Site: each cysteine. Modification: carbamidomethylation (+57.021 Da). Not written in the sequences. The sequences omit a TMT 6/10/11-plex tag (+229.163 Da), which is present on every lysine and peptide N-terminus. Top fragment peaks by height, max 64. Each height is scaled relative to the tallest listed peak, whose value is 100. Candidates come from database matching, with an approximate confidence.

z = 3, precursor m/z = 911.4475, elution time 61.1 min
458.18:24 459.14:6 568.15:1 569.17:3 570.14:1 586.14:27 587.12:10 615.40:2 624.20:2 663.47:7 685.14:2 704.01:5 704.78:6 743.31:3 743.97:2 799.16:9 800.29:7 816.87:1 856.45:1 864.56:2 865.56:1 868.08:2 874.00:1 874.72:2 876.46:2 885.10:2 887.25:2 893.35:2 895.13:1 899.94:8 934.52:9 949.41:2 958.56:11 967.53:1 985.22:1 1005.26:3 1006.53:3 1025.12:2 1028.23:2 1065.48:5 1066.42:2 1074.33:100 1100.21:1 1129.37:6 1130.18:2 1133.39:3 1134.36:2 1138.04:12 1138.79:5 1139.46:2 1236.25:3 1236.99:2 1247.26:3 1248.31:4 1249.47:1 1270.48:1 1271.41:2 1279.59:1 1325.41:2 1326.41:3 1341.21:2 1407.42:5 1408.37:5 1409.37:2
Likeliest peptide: ANSLDGFAQNCPQDSVNVQPVSR, probability 0.99
PTMs: only the fixed ones
Error: +0.7 ppm
Matched intensity: 72%
Cleavages seen: 9 of 22
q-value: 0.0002
Source protein: A-kinase anchor protein SPHKAP (Sphkap, Q6NSW3)
Observed mass: 2731.321 Da
Annotation: y4 at 458.18, y4 isotope at 459.14, y5-NH3 at 569.17, y5-NH3 isotope at 570.14, y5 at 586.14, y5 isotope at 587.12, y12++ at 663.47, y6 at 685.14, y13++ at 743.31, y7 at 799.16, y16++ at 899.94, b7 at 934.52, b16-H2O++ at 958.56, b8 at 1005.26, b18++ at 1074.33, b9 at 1133.39, b9 isotope at 1134.36, b19++ at 1138.04, b10 at 1247.26, b11 at 1407.42, b11 isotope at 1408.37

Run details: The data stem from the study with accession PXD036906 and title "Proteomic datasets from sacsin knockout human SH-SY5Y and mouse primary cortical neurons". The origin of the sample is Mus musculus. Proteolytic enzyme: trypsin. Fragmentation by CID. Fragment m/z values are accurate only to about 0.5.